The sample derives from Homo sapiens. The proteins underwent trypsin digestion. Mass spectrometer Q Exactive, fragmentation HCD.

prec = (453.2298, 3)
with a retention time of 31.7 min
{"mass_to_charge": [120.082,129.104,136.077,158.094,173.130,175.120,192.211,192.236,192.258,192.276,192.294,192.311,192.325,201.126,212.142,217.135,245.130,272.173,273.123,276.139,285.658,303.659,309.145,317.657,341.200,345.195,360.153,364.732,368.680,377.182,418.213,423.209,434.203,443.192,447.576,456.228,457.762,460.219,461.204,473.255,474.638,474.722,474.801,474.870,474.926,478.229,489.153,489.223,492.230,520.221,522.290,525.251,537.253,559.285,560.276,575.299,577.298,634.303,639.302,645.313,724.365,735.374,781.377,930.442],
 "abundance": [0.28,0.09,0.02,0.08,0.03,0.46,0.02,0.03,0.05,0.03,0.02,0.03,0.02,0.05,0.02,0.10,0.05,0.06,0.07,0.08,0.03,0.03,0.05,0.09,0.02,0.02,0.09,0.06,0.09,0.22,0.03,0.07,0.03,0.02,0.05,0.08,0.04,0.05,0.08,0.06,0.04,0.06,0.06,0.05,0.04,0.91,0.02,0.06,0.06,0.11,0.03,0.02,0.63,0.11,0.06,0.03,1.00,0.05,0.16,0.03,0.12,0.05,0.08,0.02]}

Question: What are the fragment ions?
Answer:
m/z 120.08: F immonium
m/z 158.09: y1-17
m/z 173.13: int(VT-28)
m/z 175.12: y1
m/z 201.13: int(VT)
m/z 212.14: b2-64
m/z 217.14: int(PF-28)
m/z 245.13: int(PF)
m/z 273.12: y2-17
m/z 276.14: b2
m/z 309.15: b5-17(2+)
m/z 317.66: b5(2+)
m/z 360.15: y3-17
m/z 377.18: y3
m/z 423.21: b3
m/z 460.22: y4-18
m/z 461.20: y4-17
m/z 473.26: b4-64
m/z 478.23: y4
m/z 520.22: b4-17
m/z 537.25: b4
m/z 559.29: y5-18
m/z 560.28: y5-17
m/z 577.30: y5
m/z 634.30: b5
m/z 724.37: y6
m/z 781.38: b6

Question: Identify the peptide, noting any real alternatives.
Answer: M[Oxidation]KFNPFVTSDR (secure)